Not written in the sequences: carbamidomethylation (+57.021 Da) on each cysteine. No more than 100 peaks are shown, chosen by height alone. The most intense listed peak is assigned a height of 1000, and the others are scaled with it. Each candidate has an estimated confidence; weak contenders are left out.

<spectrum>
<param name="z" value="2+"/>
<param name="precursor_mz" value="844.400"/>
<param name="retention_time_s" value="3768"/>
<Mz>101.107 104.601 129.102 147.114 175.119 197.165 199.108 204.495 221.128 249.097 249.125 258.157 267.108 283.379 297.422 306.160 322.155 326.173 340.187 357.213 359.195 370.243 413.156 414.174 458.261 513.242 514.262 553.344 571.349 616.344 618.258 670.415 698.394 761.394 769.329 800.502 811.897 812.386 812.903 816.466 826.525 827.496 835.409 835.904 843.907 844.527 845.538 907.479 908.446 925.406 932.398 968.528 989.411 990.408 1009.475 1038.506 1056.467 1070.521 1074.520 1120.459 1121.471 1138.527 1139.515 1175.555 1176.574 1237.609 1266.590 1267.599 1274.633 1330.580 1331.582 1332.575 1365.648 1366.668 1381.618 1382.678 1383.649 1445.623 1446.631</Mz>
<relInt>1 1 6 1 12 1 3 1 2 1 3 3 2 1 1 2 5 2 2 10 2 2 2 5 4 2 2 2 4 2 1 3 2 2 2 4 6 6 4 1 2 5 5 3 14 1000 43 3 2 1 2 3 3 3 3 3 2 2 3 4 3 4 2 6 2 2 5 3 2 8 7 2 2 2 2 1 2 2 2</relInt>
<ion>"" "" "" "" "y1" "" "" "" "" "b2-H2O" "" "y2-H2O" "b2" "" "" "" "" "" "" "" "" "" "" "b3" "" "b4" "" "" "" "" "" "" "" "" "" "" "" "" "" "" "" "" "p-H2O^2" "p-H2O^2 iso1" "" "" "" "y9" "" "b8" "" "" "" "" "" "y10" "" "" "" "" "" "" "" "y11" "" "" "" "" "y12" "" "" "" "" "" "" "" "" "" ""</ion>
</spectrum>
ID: EHFVHMGSYGIGPTR
P(correct): 0.85
Other possibilities: KIDPIMGYTSSGDM(ox)R with an M+1 precursor (0.10)
PTMs: none
Monoisotopic mass: 1686.7937 Da
Share of listed intensity explained: 4%
Cleavages seen: 7 of 14
Measured neutral mass: 1686.785 Da
Residues whose order the peaks leave open: E1-H2, G7-S8, Y9-T14

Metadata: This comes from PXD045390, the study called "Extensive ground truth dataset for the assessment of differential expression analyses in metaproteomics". The proteins were cleaved with trypsin. Instrument = Orbitrap Exploris 480; fragmentation = HCD.